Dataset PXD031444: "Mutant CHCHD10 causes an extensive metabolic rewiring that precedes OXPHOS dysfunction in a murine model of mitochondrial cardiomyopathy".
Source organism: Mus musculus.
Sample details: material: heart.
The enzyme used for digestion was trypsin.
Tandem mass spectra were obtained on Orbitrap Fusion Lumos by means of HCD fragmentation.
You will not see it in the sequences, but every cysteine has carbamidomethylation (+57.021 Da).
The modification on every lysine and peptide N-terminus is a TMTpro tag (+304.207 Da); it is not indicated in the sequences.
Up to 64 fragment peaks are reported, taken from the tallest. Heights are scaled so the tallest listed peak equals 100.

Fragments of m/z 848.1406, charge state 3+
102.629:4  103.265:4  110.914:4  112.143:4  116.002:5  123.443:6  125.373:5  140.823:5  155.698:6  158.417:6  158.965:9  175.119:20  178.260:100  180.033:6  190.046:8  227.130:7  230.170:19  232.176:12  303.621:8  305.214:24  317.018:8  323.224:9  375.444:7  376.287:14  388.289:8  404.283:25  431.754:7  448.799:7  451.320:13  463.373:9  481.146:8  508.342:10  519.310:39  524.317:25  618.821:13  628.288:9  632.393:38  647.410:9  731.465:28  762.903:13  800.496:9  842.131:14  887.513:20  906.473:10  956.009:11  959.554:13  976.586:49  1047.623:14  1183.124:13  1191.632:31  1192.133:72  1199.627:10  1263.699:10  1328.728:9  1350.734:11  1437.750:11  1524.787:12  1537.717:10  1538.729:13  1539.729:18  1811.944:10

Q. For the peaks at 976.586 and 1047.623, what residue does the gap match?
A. Spacing 71.037 -> alanine (A), residue mass 71.037.

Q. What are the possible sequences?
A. VDLVSSLSSSSEAPSQGKR (confidence 99%)

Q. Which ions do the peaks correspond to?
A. 976.586 is y_6, 519.310 is b_2, 632.393 is b_3, 731.465 is b_4, 404.283 is b_1, 524.317 is y_7^2+, 305.214 is tag ion, 887.513 is b_6-H2O, 175.119 is y_1, 376.287 is a_1, 1047.623 is y_7, 842.131 is parent-H2O^3+, 959.554 is y_6-NH3, 762.903 is y_12^2+, 1524.787 is y_12, 1437.750 is y_11, 1350.734 is y_10, 956.009 is y_16^2+, 1811.944 is y_15, 906.473 is y_15^2+, 1263.699 is y_9, 647.410 is y_3-NH3, 431.754 is y_5-NH3^2+

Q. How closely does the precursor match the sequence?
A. Computed m/z 848.1371, giving +4.1 ppm error.

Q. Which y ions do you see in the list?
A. y1, y6, y7, y9, y10, y11, y12, y15 and y16.